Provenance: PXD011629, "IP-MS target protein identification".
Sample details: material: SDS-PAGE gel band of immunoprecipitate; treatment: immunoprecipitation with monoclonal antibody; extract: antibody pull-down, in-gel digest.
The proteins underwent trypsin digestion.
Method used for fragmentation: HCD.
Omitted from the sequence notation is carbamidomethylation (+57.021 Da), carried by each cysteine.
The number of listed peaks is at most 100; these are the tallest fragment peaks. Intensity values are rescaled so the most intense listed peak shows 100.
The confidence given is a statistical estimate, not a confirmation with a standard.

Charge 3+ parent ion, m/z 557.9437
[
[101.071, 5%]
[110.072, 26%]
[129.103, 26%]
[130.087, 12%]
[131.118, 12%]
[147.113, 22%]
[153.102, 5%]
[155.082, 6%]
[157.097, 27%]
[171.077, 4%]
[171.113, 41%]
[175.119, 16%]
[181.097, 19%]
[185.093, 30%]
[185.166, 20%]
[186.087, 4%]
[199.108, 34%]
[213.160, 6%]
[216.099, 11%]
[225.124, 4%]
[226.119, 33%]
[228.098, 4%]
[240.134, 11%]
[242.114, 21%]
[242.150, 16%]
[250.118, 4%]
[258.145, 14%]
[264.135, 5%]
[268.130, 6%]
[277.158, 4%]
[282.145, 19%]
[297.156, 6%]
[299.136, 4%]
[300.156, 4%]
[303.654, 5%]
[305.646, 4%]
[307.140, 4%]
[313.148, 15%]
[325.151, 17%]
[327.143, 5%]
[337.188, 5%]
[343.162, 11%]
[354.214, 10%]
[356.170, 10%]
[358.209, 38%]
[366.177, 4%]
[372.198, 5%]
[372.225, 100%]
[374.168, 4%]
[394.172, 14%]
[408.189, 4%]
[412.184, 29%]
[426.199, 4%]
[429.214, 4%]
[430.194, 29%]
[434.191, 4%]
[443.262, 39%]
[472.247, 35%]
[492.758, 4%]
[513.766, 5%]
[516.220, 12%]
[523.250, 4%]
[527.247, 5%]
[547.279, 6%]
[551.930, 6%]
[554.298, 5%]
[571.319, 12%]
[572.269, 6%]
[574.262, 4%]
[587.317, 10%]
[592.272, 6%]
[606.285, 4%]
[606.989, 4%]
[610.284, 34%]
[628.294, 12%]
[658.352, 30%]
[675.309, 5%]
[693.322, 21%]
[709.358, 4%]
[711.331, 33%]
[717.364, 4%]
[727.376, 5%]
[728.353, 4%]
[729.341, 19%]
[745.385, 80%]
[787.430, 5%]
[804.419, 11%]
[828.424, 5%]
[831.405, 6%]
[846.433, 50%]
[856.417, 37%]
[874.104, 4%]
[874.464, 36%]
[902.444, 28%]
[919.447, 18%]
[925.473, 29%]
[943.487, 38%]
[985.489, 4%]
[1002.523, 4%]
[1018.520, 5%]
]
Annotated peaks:
m/z 147.113: y1
m/z 372.225: y3
m/z 443.262: y4
m/z 571.319: y5
m/z 658.352: y6
m/z 745.385: y7
m/z 846.433: y8
m/z 943.487: y9
m/z 472.247: y9^2+
m/z 185.093: b2
m/z 242.114: b3
m/z 430.194: b5
m/z 527.247: b6
m/z 628.294: b7
m/z 729.341: b8
m/z 129.103: y1-H2O
m/z 130.087: y1-NH3
m/z 258.145: y2-NH3
m/z 354.214: y3-H2O
m/z 554.298: y5-NH3
m/z 727.376: y7-H2O
m/z 728.353: y7-NH3
m/z 828.424: y8-H2O
m/z 925.473: y9-H2O
m/z 513.766: y10-H2O^2+
m/z 412.184: b5-H2O
m/z 610.284: b7-H2O
m/z 711.331: b8-H2O
m/z 157.097: a2
m/z 155.082: int PG
m/z 171.113: int TP-CO
m/z 181.097: int TP-H2O
m/z 199.108: int TP
m/z 216.099: int SQ
m/z 226.119: int PQ
m/z 282.145: int TPT-H2O
m/z 297.156: int QAP
m/z 300.156: int TPT
m/z 343.162: int PGST
m/z 374.168: int SSQA
m/z 572.269: int PTSSQA
m/z 101.071: imm. Q
Ranking:
1) SPGSTPTTPTSSQAPQK | 95%
Modifications: none; Calculated monoisotopic mass: 1670.8111 Da; Precursor mass error: -1.1 ppm; Bonds covered: 13 of 16; From protein: Nuclear pore complex protein Nup214 (NUP214, P35658); Protein positions: 430-446; Measured neutral mass: 1670.809 Da